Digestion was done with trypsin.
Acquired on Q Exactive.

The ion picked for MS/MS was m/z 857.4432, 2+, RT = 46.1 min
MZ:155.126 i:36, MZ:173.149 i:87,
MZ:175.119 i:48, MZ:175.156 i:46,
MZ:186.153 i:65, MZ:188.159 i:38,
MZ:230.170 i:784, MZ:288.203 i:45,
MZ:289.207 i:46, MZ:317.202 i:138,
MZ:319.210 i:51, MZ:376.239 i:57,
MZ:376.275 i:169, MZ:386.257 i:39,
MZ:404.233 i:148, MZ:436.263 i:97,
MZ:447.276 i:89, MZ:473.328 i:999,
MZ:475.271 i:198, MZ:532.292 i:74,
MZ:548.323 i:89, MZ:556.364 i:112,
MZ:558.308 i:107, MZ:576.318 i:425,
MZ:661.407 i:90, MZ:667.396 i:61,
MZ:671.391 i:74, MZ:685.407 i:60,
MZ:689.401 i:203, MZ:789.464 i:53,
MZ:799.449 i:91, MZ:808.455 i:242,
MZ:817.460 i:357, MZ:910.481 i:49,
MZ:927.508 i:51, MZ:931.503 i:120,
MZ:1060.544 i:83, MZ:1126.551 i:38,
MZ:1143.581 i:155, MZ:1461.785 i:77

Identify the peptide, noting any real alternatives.
[TMT6plex]-SSATIQNET[Phospho]PK[TMT6plex]
Assignment confidence: 99%

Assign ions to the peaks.
473.328: y2 | 230.170: whole tag | 576.318: b4 | 817.460: b6 | 808.455: precursor-H3PO4²⁺ | 689.401: b5 | 475.271: b3 | 376.275: y1 | 1143.581: b9-H3PO4 | 404.233: b2 | 317.202: b1 | 931.503: b7 | 556.364: y3-H3PO4 | 558.308: b4-H2O | 799.449: b6-H2O | 661.407: a5 | 447.276: a3 | 548.323: a4 | 1060.544: b8 | 671.391: b5-H2O | 685.407: y4-H3PO4 | 376.239: a2 | 789.464: a6 | 927.508: y6-H3PO4 | 289.207: a1

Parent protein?
Protein FAM76B (FAM76B, Q5HYJ3), residues 207 to 217.

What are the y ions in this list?
y1 and y2.